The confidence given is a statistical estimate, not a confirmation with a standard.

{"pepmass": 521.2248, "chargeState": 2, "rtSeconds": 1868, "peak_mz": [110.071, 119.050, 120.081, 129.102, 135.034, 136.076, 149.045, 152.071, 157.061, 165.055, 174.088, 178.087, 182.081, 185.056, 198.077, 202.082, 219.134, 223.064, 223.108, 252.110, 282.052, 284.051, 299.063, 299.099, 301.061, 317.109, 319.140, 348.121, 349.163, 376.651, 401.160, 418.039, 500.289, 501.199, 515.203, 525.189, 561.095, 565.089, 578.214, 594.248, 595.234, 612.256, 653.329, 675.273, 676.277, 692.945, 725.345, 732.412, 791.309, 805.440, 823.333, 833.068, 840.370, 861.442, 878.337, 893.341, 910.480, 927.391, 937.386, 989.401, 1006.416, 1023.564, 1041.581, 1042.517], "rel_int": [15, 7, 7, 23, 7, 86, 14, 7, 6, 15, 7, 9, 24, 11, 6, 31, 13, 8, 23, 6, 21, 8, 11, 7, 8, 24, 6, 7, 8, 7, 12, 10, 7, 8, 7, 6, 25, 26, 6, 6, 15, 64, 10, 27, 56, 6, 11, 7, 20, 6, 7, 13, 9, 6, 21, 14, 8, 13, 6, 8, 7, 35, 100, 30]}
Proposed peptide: NSDIPNHNM
Chance of being right: 0.99
Mods: none | Elemental formula: C41H64N14O16S | Monoisotopic mass: 1040.4345 Da | Matched intensity: 23% | Organism: Homo sapiens | Precursor neutral mass: 1040.435 Da | Order not shown by the fragments: H7-M9
Peak annotations: 612.256 is y5; 202.082 is b2; 317.109 is b3; 595.234 is y5-NH3; 110.071 is Imm-H; 927.391 is y8; 401.160 is y3; 185.056 is b2-NH3; 725.345 is y6; 840.370 is y7; 349.163 is internal-PNH; 515.203 is y4; 299.099 is b3-H2O; 174.088 is a2

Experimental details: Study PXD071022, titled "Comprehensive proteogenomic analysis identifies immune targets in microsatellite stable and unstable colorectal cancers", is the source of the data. Sample organism: Homo sapiens. Conditions of this sample: material: primary tumor tissue (colon); clinical group: colorectal adenocarcinoma; extract: HLA class I peptides (W6/32 immunoprecipitation). Sample preparation did not include digestion with a protease. Source instrument: Orbitrap Ascend.